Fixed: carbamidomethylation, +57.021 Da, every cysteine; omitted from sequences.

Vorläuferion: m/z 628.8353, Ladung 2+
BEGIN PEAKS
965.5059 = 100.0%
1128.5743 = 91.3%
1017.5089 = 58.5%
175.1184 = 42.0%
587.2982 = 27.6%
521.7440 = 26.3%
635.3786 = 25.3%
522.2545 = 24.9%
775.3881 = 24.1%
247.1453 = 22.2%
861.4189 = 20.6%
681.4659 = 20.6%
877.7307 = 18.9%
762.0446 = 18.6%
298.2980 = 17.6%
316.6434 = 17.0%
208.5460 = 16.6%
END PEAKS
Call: KYSDQFIVTR, probability 90%
Formula: C57H89N15O17
Theoretical neutral mass: 1255.6561 Da
Matched intensity: 45%
Cleavages seen: 4 of 9
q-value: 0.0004
Organism: Aquifex aeolicus
Measured neutral mass: 1255.656 Da
Fragment ions:
175.1184	y_1
635.3786	y_5
965.5059	y_8
1128.5743	y_9

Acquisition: The sample originates from Aquifex aeolicus. Sample details: strain: VF5; material: cells; medium: SME mineral medium with H2/CO2 and thiosulfate; time: late exponential phase; extract: soluble fraction. Peptides were produced with trypsin as the protease. Acquisition details: instrument Q Exactive, fragmentation HCD.